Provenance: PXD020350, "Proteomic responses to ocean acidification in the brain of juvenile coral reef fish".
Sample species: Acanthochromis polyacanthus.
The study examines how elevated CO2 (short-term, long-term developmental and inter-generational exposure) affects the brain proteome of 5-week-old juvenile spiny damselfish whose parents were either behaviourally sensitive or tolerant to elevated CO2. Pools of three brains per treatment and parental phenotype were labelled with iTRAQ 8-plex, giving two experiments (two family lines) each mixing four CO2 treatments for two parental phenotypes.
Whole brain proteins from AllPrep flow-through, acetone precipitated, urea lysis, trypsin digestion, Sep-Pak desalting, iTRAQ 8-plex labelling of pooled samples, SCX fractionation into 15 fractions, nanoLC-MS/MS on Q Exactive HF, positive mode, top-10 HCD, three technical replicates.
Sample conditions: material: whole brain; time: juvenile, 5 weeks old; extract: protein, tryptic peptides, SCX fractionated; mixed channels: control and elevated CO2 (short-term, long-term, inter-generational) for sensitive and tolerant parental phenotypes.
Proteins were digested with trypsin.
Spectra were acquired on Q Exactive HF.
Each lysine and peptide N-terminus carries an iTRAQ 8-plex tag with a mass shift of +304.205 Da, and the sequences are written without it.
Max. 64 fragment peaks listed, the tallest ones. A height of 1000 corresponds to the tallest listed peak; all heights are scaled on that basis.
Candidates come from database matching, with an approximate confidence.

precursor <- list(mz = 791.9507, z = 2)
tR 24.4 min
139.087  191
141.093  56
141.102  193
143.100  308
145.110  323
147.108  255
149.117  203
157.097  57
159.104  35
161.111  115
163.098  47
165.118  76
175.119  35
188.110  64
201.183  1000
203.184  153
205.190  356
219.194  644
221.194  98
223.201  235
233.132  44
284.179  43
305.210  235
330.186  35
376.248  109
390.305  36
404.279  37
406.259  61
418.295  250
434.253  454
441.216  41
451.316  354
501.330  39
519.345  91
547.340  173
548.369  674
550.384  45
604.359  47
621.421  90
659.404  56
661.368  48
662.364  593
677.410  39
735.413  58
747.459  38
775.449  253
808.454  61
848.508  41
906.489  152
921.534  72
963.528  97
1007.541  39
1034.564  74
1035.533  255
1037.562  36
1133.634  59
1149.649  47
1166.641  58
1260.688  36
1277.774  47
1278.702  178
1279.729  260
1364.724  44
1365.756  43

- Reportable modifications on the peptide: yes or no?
  The answer is no.

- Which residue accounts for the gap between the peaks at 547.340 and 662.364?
  A gap of 115.024 fits aspartate (D), residue mass 115.027.

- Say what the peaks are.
  305.21 whole tag
406.26 a1
434.25 b1
451.32 y1
519.35 a2
547.34 b2
548.37 y2
659.40 y3-H2O
662.36 b3
677.41 y3
775.45 b4
808.45 y4
906.49 b5
921.53 y5
1007.54 a6
1035.53 b6
1149.65 y7

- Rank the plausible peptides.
  ELDIMEPK
Confidence: almost certain
Alternatives: none
Apparently also in the isolation window: LTSEIDAVK, 2+, precursor 792.47. Ions: y2 550.38, y3 621.42, b4 735.41, b6 963.53, b7 1034.56, b8 1133.63